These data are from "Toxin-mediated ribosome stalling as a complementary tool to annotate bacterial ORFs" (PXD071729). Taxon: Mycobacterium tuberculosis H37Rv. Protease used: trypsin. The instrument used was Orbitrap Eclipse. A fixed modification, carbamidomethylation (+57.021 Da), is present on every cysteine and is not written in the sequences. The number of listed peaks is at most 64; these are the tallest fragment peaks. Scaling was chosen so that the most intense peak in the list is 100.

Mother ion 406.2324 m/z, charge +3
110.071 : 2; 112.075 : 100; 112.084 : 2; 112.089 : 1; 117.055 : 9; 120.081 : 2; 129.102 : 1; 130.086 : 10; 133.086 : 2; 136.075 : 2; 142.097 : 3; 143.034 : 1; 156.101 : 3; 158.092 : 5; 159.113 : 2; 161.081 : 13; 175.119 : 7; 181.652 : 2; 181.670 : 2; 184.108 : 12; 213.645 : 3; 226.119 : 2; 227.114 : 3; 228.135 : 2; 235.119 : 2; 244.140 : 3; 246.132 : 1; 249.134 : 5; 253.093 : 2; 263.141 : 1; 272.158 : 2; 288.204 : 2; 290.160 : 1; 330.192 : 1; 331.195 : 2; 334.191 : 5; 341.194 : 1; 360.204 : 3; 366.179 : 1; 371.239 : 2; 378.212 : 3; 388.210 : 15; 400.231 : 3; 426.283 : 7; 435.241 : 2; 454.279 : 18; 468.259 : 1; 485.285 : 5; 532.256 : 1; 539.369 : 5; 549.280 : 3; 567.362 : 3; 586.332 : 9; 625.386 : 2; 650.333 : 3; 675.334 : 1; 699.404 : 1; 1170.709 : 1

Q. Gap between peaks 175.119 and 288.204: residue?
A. The distance between the peaks is 113.085, which fits the residue mass of leucine or isoleucine (L/I), 113.084.

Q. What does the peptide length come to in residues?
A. Residues: 10.

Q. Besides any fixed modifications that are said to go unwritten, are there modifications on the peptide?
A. Yes. To be listed: oxidation on M8.

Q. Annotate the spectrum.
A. 158.092 (y(1)-NH3), 175.119 (y(1)), 227.114 (b(2)-NH3), 244.140 (b(2)), 288.204 (y(2)), 341.194 (b(3)), 371.239 (y(3)-CH4SO), 400.231 (prec-H2O^3), 426.283 (a(4)), 435.241 (y(3)), 454.279 (b(4)), 485.285 (y(4)-CH4SO), 532.256 (y(4)-NH3), 539.369 (a(5)), 549.280 (y(4)), 567.362 (b(5)), 586.332 (y(5)-CH4SO), 650.333 (y(5))

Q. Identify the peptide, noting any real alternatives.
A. SRPLITNM[+15.9949]IR
Assignment confidence: 0.99
Close rivals: none found

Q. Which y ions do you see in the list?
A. y1, y2, y3, y4 and y5.

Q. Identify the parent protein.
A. Probable chromosome-partitioning protein ParB (parB, P9WIJ9), residues 190 to 199.

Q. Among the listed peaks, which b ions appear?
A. b2, b3, b4 and b5.

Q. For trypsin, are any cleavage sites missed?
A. No.